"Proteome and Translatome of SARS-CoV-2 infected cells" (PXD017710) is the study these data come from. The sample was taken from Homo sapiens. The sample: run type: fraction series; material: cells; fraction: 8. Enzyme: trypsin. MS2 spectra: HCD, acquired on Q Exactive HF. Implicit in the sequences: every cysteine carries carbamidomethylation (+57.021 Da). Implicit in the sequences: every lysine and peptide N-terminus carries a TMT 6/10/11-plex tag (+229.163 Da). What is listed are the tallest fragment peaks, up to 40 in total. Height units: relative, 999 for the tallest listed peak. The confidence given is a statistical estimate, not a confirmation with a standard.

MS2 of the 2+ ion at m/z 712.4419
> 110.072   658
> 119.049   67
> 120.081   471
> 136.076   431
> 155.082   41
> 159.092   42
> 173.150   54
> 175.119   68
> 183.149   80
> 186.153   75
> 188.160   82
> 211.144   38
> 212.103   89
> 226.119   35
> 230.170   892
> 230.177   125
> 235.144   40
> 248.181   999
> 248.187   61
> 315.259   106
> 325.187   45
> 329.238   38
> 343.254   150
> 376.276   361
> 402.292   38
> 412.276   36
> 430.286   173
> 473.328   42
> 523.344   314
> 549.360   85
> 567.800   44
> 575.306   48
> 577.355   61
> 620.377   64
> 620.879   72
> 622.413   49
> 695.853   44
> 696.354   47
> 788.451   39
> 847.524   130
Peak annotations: [(376.276, "y1"), (523.344, "y2"), (847.524, "y5"), (343.254, "b1"), (430.286, "b2"), (577.355, "b3"), (788.451, "b5"), (412.276, "b2-H2O"), (315.259, "a1"), (402.292, "a2"), (549.360, "a3"), (325.187, "internal PNL"), (120.081, "Imm-F"), (230.170, "tag ion")]
What it could be:
1) LSFPNLFK | secure, 99%
PTMs: only the fixed ones
Molecular formula: C64[13C]8H112N12[15N]2O15
Calculated monoisotopic mass: 1422.8641 Da
Cleavages seen: 6 of 7
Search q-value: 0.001
Source protein: AP-5 complex subunit zeta-1 (AP5Z1, O43299)
Location: 430-437
Organism: Homo sapiens